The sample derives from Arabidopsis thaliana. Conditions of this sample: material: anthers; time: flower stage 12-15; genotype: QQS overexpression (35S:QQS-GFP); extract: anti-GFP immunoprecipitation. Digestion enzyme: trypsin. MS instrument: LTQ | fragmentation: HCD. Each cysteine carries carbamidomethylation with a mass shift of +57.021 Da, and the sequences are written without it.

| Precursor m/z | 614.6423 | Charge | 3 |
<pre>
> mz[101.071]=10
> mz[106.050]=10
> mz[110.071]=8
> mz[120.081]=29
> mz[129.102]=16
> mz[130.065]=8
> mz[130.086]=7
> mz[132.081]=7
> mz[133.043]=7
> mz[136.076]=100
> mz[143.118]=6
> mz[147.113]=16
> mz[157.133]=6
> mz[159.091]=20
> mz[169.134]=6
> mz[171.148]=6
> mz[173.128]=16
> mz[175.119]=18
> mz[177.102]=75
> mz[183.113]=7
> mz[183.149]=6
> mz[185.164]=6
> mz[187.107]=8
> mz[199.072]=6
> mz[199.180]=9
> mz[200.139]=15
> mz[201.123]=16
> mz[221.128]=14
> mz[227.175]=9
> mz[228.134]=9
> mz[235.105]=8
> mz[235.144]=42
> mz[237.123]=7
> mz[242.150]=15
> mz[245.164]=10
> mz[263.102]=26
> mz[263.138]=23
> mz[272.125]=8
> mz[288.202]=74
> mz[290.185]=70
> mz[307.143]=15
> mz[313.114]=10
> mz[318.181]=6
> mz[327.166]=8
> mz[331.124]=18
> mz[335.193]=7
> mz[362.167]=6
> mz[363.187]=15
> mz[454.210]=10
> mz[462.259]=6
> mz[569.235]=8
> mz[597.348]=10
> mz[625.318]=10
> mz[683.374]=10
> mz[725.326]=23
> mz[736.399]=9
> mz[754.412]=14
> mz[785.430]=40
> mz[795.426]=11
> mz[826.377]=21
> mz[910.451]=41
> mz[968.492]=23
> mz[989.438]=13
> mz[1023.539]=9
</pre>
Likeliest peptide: QVVTPTGAVYTGVDFCK
Est. probability: 99%
Mods: only the fixed ones | Mass error: +1.2 ppm | Bond coverage: 10 of 16 | Stretches of unproven order: Q1-V2, V3-G7, G12-V13
Marked peaks: immonium Y = 136.076, immonium F = 120.081, y_6 = 725.326, y_7 = 826.377, y_1-18 = 129.102, y_1 = 147.113, y_2 = 307.143, a_2 = 200.139, b_8 = 754.412, y_8 = 989.438, a_1 = 101.071, y_3 = 454.210, b_7 = 683.374, b_2 = 228.134, b_8-18 = 736.399, int(GVD) = 272.125, y_4 = 569.235, int(PTGA) = 327.166, y_1-17 = 130.086, immonium C(cam) = 133.043, int(VDF) = 362.167